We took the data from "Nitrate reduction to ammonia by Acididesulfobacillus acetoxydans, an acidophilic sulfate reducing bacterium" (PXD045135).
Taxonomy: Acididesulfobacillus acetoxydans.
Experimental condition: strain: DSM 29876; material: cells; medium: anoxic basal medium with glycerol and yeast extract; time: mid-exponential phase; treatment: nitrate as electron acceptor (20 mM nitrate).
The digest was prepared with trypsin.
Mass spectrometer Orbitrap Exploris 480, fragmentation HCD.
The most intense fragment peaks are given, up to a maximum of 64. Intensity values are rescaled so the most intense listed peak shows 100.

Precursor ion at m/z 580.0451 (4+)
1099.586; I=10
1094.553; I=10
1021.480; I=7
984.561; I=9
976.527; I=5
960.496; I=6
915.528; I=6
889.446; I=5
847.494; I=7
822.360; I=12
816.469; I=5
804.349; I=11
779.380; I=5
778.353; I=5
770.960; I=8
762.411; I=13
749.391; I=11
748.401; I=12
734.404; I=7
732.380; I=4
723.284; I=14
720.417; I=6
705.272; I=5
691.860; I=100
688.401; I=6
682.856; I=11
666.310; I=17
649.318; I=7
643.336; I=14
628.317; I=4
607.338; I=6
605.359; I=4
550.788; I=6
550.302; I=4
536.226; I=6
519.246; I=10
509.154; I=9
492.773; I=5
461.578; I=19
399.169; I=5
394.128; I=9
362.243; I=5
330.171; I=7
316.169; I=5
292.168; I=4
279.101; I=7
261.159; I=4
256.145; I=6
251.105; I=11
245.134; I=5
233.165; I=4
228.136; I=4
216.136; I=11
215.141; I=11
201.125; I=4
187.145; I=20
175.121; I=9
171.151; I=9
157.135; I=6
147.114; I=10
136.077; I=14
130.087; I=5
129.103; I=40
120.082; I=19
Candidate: TLDYDDVLPWDHLESGVSKK
ID confidence: 99%
Runners-up: n/a
PTMs: none; Molecular formula: C104H157N25O35; Theoretical neutral mass: 2316.1274 Da; Error: +10.3 ppm; Intensity explained: 66%; Bonds covered: 13 of 19; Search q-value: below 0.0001; Protein's organism: Acididesulfobacillus acetoxydans; Measured neutral mass: 2316.151 Da; Order not fixed by the main ion series: T1-L2, Y4-D6, S15-V17, S18-K19
Fragment assignments: 129.103 -> y_1-H2O, 130.087 -> y_1-NH3, 136.077 -> imm(Y), 147.114 -> y_1, 187.145 -> a_2, 215.141 -> b_2, 216.136 -> SK internal, 251.105 -> DY-CO internal, 279.101 -> DY internal, 330.171 -> b_3, 362.243 -> y_3, 394.128 -> DYD internal, 399.169 -> PWD internal, 461.578 -> y_12(3+), 492.773 -> y_9(2+), 509.154 -> DYDD internal, 536.226 -> PWDH internal, 550.302 -> y_10(2+), 605.359 -> y_6, 643.336 -> y_11(2+), 649.318 -> PWDHL internal, 682.856 -> y_12-H2O(2+), 691.860 -> y_12(2+), 705.272 -> b_6-H2O, 723.284 -> b_6, 734.404 -> y_7, 748.401 -> y_13(2+), 778.353 -> PWDHLE internal, 804.349 -> b_7-H2O, 822.360 -> b_7, 847.494 -> y_8, 984.561 -> y_9, 1099.586 -> y_10